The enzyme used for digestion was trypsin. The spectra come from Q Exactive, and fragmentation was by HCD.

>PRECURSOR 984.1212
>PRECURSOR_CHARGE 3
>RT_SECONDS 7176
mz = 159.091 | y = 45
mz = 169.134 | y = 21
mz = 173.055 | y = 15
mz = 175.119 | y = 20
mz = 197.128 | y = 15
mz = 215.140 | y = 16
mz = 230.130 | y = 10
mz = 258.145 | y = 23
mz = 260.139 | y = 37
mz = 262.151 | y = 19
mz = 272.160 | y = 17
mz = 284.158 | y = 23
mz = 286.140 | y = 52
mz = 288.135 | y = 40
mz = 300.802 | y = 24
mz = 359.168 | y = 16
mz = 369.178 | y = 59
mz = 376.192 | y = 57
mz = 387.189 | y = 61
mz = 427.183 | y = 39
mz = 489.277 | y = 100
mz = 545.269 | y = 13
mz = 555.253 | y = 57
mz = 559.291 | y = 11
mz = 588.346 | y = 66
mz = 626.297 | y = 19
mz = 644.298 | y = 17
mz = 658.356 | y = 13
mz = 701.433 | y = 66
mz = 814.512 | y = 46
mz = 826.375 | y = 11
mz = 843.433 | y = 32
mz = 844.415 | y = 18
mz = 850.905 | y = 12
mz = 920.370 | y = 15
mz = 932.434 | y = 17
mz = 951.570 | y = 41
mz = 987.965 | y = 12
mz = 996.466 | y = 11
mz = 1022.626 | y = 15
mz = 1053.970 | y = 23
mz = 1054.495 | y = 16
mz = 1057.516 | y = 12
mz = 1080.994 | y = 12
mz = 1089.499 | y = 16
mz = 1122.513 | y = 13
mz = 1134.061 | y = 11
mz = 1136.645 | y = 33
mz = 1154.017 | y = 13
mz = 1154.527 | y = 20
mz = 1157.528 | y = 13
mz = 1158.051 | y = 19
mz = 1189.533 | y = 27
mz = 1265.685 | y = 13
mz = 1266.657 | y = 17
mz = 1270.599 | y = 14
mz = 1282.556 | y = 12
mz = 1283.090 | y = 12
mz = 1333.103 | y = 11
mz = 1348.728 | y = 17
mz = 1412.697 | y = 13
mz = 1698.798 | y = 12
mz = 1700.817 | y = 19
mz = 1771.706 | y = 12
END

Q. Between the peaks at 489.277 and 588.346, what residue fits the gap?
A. Observed difference: 99.069. Matching residue: valine (V). Residue mass: 99.068.

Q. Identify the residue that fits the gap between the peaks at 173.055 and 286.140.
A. A gap of 113.085 fits leucine or isoleucine (L/I), residue mass 113.084.

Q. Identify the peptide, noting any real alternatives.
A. DGLTWAEADQYC[+57.0215]QM[+15.9949]ENAHLLVINSR
Match confidence: 0.99

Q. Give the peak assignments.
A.
imm W: 159.09
b_2: 173.06
y_1: 175.12
internal LT-H2O: 197.13
internal LT: 215.14
a_3: 258.15
internal TW-CO: 260.14
y_2: 262.15
internal GLT: 272.16
b_3: 286.14
internal TW: 288.14
y_3-NH3: 359.17
b_4-H2O: 369.18
y_3: 376.19
b_4: 387.19
y_4: 489.28
b_5-H2O: 555.25
y_5: 588.35
b_6-H2O: 626.30
b_6: 644.30
y_6: 701.43
y_7: 814.51
b_8-H2O: 826.38
y_14^2: 850.91
y_15^2: 932.43
y_8: 951.57
y_16-NH3^2: 987.97
y_16^2: 996.47
y_9: 1022.63
y_17^2: 1053.97
y_18-NH3^2: 1080.99
y_18^2: 1089.50
y_10: 1136.65
y_19^2: 1154.02
y_19^2+i: 1154.53
y_20^2: 1189.53
y_11: 1265.69
y_22^2: 1333.10
y_12-CH4SO: 1348.73
y_14: 1700.82

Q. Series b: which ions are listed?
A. b2, b3, b4 and b6.

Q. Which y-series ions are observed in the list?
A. y1, y2, y3, y4, y5, y6, y7, y8, y9, y10, y11, y14, y15, y16, y17, y18, y19, y20 and y22.